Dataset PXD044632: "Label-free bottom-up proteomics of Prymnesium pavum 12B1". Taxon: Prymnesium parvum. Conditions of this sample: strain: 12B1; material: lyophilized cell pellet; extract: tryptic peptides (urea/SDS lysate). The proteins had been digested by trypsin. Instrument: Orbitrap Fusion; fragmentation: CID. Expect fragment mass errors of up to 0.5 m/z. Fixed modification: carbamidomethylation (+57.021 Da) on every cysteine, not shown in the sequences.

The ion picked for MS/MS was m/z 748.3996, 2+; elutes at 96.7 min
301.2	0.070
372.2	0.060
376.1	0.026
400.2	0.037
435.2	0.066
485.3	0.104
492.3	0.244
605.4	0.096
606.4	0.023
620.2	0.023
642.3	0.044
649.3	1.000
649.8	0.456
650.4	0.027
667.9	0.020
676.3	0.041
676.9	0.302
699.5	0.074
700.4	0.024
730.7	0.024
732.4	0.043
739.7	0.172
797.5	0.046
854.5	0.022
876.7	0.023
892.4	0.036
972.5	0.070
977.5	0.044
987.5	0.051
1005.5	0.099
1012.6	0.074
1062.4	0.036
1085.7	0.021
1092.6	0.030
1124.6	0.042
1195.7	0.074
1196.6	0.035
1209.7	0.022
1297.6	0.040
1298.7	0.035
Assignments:
| m/z | ion |
|---|---|
| 301.2 | y3 |
| 372.2 | y4 |
| 699.5 | y7 |
| 972.5 | y9 |
| 1085.7 | y10 |
| 1297.6 | y12 |
| 649.3 | y12²⁺ |
| 797.5 | b7 |
| 1124.6 | b10 |
| 1195.7 | b11 |
| 739.7 | prec-H2O²⁺ |
| 700.4 | y7 isotope |
| 1196.6 | b11 isotope |
| 1298.7 | y12 isotope |
Sequences that fit:
* VVPDICLPMVAPGK (strong)
Precursor error: -6.1 ppm
Intensity explained: 47%
Backbone bonds with an ion: 6 of 13
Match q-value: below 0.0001
Protein match: Acetolactate synthase (AB1Y20_005076, A0AB34J562)
Residues: 581-594
Protein's organism: Prymnesium parvum
Neutral mass: 1494.785 Da
Order taken from the database: P3-D4, C6-L7, P8-V10, P12-K14